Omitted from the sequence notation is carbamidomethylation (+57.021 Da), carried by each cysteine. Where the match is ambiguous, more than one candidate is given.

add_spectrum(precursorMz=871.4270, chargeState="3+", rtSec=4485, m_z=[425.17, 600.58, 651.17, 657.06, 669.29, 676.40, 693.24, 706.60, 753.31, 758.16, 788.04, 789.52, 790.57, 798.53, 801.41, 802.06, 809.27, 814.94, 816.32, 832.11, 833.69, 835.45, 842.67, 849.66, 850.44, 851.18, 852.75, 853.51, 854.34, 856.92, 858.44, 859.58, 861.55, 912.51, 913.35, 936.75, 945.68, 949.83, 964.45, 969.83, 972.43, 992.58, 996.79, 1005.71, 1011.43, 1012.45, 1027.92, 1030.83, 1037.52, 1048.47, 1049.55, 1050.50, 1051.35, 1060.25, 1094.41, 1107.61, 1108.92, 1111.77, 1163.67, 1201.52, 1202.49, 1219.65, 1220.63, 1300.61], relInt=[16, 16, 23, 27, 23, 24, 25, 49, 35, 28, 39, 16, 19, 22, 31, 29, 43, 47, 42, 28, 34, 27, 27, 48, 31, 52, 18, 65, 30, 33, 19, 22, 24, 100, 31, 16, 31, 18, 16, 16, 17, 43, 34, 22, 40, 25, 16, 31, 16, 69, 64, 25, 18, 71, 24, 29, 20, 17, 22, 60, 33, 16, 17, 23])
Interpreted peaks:
425.17,y3 +HLR
669.29,y5 +ED
798.53,y6 +E
912.51,y7 +N
1011.43,y8 +V
1201.52,y9 +W[Trp->Kynurenin]
1300.61,y10 +V
945.68,y15 2+
1060.25,y17 2+ +ND
814.94,y19 3+ +WH
600.58,b10 2+
657.06,b11 2+ +L
706.60,b12 2+ +V
801.41,b13 2+ +W[Trp->Kynurenin]
851.18,b14 2+ +V
972.43,b16 2+ +NE
1094.41,b18 2+ +ED
1219.65,b20 2+ +HL
1027.92,b17-H2O 2+
651.17,y10 2+ or y5-H2O
913.35,y7 iso1
1012.45,y8 iso1
1202.49,y9 iso1
Call: GIWHNDNKSFLVW[Trp->Kynurenin]VNEEDHLR
Confidence in the match: very likely
Calculated mass: 2611.2568 Da | Error: +0.9 ppm | Backbone bonds with an ion: 12 of 20 | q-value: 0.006 | Precursor neutral mass: 2611.259 Da | Order not fixed by the main ion series: G1-I2, W3-H4, N5-D6, N7-F10, E17-D18, H19-L20

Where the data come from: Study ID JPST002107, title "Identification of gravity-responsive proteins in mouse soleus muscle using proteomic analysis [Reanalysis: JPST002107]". The sample material stems from Mus musculus. Conditions of this sample: strain: C57BL/6J; material: soleus muscle; treatment: hypergravity. Peptides were generated by digestion with trypsin. The mass spectrometer used for acquisition was LTQ Orbitrap Elite. Fragment m/z values are accurate only to about 0.5.